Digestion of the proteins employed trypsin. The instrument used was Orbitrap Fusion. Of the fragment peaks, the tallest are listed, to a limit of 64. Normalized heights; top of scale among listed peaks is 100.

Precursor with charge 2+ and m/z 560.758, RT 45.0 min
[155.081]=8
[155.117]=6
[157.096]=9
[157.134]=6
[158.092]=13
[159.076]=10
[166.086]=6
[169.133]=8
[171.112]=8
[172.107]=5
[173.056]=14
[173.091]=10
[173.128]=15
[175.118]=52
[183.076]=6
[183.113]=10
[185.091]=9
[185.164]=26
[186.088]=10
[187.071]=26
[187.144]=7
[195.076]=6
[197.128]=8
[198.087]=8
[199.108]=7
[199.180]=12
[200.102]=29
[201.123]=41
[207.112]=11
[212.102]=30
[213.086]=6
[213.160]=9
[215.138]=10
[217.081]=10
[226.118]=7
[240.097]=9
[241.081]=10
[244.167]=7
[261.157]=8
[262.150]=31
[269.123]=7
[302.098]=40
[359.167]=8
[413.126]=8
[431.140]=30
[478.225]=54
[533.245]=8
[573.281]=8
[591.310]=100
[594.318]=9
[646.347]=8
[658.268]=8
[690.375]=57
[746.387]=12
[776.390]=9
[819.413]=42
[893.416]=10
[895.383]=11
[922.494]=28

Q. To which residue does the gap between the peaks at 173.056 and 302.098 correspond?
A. Between the peaks lies a gap of 129.042, matching glutamate (E), for which the residue mass is 129.043.

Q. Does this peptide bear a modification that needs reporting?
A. No.

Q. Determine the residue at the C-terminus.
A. That is arginine (R).

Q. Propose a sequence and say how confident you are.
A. DGEEVLSESR
Certainty: 99%
Other possibilities: none

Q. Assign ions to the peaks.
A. 175.12: y1, 262.15: y2, 478.23: y4, 591.31: y5, 690.38: y6, 819.41: y7, 173.06: b2, 302.10: b3, 431.14: b4, 158.09: y1-NH3, 413.13: b4-H2O, 159.08: int(GE-CO), 173.13: int(LS-CO), 183.11: int(LS-H2O), 185.16: int(VL-CO), 187.07: int(GE), 201.12: int(LS), 213.16: int(VL), 217.08: int(SE)

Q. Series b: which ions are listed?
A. b2, b3 and b4.

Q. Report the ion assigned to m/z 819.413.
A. m/z 819.413: y7, the last 7 residues (EVLSESR), charge 1+.